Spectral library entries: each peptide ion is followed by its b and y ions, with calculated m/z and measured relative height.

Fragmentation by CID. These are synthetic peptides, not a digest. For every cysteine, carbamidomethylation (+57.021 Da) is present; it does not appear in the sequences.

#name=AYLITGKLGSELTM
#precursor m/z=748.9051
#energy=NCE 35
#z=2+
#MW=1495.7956
#m/e;RA;assignment
235.108;5;b2
251.106;10;y2
348.192;21;b3
364.190;9;y3
430.766;9;b8++
459.276;4;b9++
461.276;18;b4
468.247;3;y9++
493.233;4;y4
502.792;8;b10++
562.324;24;b5
567.314;7;b11++
575.313;7;y11++
580.265;11;y5
619.345;17;b6
623.856;20;b12++
631.855;9;y12++
637.286;12;y6
674.380;100;b13++
713.387;19;y13++
860.524;17;b8
878.465;9;y8
917.545;27;b9
935.487;40;y9
1004.578;9;b10
1036.534;50;y10
1133.620;19;b11
1149.618;15;y11
1246.704;30;b12
1262.702;3;y12
1347.752;3;b13
$$$$

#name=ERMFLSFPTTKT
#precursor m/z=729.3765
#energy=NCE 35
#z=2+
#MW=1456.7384
#m/e;RA;assignment
248.160;9;y2
286.151;2;b2
349.208;3;y3
417.191;2;b3
450.256;1;y4
456.226;1;b7++
547.309;31;y5
555.276;1;b9++
564.260;7;b4
605.800;2;b10++
664.855;23;y11++
669.847;14;b11++
677.344;19;b5
694.377;7;y6
764.376;15;b6
781.409;7;y7
894.493;9;y8
911.444;100;b7
1008.497;2;b8
1041.562;2;y9
1109.545;25;b9
1172.602;3;y10
1210.593;45;b10
1338.688;2;b11
$$$$

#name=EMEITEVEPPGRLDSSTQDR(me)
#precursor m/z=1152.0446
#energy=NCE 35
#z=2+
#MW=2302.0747
#m/e;RA;assignment
604.265;2;b5
620.300;4;y5
623.313;2;y11++
671.839;100;y12++
707.332;67;y6
733.307;2;b6
741.369;2;b13++
785.895;15;y14++
822.359;5;y7
832.376;3;b7
900.940;4;y16++
935.443;9;y8
936.438;2;b17++
957.482;13;y17++
961.418;7;b8
1000.467;2;b18++
1022.003;6;y18++
1057.981;2;b19++
1087.523;19;y19++
1091.544;3;y9
1155.524;4;b10
1212.545;1;b11
1342.671;23;y12
1471.714;1;y13
1596.757;58;b14
1770.821;1;b16
1999.928;1;b18
$$$$